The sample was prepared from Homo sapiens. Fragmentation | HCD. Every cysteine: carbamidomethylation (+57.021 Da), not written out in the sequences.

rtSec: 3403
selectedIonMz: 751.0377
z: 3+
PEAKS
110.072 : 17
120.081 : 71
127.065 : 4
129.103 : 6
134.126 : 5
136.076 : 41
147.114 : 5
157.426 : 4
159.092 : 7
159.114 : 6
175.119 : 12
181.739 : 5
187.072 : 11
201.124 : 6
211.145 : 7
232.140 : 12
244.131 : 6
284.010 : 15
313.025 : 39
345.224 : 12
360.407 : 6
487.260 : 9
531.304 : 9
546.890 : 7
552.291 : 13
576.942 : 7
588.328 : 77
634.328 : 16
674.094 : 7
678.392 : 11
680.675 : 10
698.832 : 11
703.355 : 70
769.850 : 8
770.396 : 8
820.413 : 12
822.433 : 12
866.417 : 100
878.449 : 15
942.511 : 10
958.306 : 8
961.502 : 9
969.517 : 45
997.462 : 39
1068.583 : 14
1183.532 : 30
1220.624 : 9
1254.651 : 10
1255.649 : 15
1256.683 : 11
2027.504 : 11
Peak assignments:
mz,ion
175.119,y1
232.140,y2
345.224,y3
531.304,y4
588.328,y5
703.355,y6
866.417,y7
997.462,y8
1183.532,y10
678.392,b7
969.517,b10
1068.583,b11
1254.651,b13
159.114,a2
187.072,int(GE)
201.124,int(SL)
110.072,imm(H)
120.081,imm(F)
136.076,imm(Y)
159.092,imm(W)
1255.649,b13 isotope
Assignment: VSLGAHISGFVGEMYDGWLGR (near certain)
Formula: C102H151N27O29S | Protein: Lipase member H (LIPH, Q8WWY8) | Protein positions: 153-173